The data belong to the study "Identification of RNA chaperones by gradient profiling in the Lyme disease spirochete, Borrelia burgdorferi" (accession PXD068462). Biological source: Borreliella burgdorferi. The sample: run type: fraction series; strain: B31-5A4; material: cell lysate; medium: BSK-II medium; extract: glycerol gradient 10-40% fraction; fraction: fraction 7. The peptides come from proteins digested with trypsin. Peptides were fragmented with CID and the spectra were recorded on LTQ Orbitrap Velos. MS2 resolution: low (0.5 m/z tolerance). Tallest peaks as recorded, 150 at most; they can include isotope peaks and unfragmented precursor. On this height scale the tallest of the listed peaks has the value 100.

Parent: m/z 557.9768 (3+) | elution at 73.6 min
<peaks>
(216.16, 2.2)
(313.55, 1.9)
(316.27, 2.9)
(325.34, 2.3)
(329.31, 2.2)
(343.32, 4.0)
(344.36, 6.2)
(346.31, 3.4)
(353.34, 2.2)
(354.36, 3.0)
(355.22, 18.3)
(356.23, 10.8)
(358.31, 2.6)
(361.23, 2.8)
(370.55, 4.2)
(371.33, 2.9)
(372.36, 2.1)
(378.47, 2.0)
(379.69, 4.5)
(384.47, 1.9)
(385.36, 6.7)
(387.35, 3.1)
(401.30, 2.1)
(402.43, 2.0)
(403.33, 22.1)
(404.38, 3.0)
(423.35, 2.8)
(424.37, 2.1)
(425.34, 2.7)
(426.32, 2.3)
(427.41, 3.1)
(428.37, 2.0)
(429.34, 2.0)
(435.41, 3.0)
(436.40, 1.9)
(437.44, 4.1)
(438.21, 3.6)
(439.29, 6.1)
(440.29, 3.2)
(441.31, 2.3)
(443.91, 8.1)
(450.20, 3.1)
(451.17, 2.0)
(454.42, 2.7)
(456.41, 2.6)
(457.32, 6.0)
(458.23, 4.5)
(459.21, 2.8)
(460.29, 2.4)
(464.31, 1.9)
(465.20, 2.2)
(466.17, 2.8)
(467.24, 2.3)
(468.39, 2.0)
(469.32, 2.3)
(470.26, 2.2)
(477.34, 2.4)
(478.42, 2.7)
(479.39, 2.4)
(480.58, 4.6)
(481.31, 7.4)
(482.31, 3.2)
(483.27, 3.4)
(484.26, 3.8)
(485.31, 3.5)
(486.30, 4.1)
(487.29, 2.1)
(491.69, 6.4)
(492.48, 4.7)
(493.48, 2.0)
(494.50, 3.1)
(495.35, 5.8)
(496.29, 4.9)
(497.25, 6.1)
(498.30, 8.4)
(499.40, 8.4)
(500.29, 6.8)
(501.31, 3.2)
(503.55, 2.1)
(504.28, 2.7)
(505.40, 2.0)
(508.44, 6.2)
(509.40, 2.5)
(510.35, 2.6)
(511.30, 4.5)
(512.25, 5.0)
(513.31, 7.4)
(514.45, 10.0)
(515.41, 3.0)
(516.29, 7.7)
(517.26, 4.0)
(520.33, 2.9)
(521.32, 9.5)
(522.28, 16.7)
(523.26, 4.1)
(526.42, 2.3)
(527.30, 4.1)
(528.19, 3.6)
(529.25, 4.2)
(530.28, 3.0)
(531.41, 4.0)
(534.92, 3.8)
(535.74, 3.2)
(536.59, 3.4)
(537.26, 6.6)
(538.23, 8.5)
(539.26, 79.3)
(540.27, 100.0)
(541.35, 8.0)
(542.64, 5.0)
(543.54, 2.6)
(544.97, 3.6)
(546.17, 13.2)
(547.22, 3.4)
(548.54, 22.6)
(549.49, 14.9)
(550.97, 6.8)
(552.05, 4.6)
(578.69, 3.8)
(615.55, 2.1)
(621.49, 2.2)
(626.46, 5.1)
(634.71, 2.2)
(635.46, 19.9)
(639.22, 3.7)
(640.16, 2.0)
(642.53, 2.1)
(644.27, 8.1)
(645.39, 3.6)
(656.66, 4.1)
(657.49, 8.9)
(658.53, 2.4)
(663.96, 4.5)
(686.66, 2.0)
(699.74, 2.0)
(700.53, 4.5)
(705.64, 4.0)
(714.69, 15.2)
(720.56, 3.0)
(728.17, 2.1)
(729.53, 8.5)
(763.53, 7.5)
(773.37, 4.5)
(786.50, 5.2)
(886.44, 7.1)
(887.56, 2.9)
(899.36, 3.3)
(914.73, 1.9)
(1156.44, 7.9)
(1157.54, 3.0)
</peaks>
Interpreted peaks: 403.33 is y4+ | 516.29 is y5+ +L | 644.27 is y6+ +Q | 773.37 is y7+ +E | 886.44 is y8+ +I | 443.91 is y8++ | 729.53 is y13++ | 457.32 is b4+ | 657.49 is b6+ +TV | 786.50 is b7+ +E | 635.46 is b11++ | 498.30 is y5-H2O+ | 540.27 is b5-H2O+ | 499.40 is y9-H2O++ or y5-NH3+ | 404.38 is y4+ isotope | 541.35 is b5-H2O+ isotope | 645.39 is y6+ isotope | 658.53 is b6+ isotope | 887.56 is y8+ isotope
Putative peptide: LTLETVEIEQLGQAK
Probability: 0.99
PTMs: none; Formula: C73H126N18O26; Calculated monoisotopic mass: 1670.9091 Da; Intensity explained: 28%; Bonds covered: 8 of 14; Protein's organism: Borreliella burgdorferi; Precursor neutral mass: 1670.909 Da; Order not shown by the fragments: L1-T2, L3-E4, T5-V6, G12-K15